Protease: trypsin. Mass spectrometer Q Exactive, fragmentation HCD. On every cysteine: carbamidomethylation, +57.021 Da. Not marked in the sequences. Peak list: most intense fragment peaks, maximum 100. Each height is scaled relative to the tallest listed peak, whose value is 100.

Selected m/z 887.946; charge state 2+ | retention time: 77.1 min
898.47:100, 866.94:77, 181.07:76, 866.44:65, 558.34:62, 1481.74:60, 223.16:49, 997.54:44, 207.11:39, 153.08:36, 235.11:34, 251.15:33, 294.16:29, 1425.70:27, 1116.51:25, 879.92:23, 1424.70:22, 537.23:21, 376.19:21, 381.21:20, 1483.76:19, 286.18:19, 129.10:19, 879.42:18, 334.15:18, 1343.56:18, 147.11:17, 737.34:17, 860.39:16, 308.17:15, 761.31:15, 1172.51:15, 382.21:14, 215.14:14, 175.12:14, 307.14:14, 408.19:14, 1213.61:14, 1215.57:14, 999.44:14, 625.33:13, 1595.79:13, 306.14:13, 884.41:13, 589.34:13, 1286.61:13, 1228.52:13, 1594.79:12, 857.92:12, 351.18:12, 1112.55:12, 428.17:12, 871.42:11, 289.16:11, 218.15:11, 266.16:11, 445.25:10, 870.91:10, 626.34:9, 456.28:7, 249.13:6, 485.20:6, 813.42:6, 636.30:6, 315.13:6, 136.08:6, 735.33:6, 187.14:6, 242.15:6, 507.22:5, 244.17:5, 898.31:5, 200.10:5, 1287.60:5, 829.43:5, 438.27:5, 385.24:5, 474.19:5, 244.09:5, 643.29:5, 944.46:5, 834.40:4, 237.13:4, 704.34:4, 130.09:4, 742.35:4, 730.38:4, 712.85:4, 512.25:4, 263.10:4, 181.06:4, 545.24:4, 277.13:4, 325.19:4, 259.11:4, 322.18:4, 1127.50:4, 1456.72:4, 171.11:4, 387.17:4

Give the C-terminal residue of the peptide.
Arginine (R)

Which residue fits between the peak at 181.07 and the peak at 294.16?
Spacing 113.09 -> leucine or isoleucine (L/I), residue mass 113.08.

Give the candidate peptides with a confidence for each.
[Carbamyl]-HIGPNTDVPAGDIGVGGR (prob. 0.90)

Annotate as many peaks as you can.
175.12	y1+
289.16	y3+
445.25	y5+
558.34	y6+
730.38	y8+
898.47	y10+
997.54	y11+
1112.55	y12+
1213.61	y13+
1424.70	y15+
712.85	y15++
1481.74	y16+
1594.79	y17+
181.07	b1+
294.16	b2+
351.18	b3+
704.34	y15-NH3++
545.24	b5-NH3+
761.31	b7-NH3+
860.39	b8-NH3+
153.08	a1+
266.16	a2+
879.42	prec-NH3++
244.09	internal-AGD
325.19	internal-VPAG
428.17	internal-PNTD
879.92	prec-NH3++ M+1
1425.70	y15+ M+1
1595.79	y17+ M+1

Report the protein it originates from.
Glutamate dehydrogenase (NEMVEDRAFT_v1g227888, A7RFX2), residues 163 to 180.

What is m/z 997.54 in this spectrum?
mz=997.54; ion=y11+; description=the last 11 residues (VPAGDIGVGGR), charge 1+

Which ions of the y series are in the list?
y1, y3, y5, y6, y8, y10, y11, y12, y13, y15, y16 and y17.

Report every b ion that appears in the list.
b1, b2 and b3.